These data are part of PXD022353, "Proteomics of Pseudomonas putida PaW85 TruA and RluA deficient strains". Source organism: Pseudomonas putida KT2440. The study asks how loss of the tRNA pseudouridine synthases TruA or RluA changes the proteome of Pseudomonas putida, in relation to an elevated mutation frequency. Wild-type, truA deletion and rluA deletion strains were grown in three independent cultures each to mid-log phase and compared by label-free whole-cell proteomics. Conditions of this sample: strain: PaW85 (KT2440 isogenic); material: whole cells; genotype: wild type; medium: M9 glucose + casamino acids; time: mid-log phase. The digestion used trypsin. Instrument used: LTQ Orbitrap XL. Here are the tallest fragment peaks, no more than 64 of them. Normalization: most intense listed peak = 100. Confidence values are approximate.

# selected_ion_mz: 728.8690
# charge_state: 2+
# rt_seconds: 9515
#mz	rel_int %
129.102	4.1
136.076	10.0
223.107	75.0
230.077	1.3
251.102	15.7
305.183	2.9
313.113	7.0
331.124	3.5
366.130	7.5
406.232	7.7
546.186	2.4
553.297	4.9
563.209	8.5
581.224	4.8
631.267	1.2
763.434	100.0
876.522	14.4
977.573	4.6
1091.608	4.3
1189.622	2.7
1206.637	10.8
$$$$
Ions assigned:
305.183 y3 +SAK
406.232 y4 +T
553.297 y5 +F
763.434 y7 +PL
876.522 y8 +I
977.573 y9 +T
1091.608 y10 +N
1206.637 y11 +D
251.102 b2 +SY
366.130 b3 +D
581.224 b5 +NT
129.102 y1-H2O
1189.622 y11-NH3
563.209 b5-H2O
223.107 a2
230.077 int(DN)
313.113 int(DNT-H2O)
331.124 int(DNT)
136.076 immonium Y
Possible identities: {"SYDNTIPLFTSAK": "firm"}
Mods: none; Calculated monoisotopic mass: 1455.7246 Da; Error: -0.8 ppm; Cleavages seen: 8 of 12; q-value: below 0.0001; Protein: Tryptophan--tRNA ligase (trpS, Q88NA1)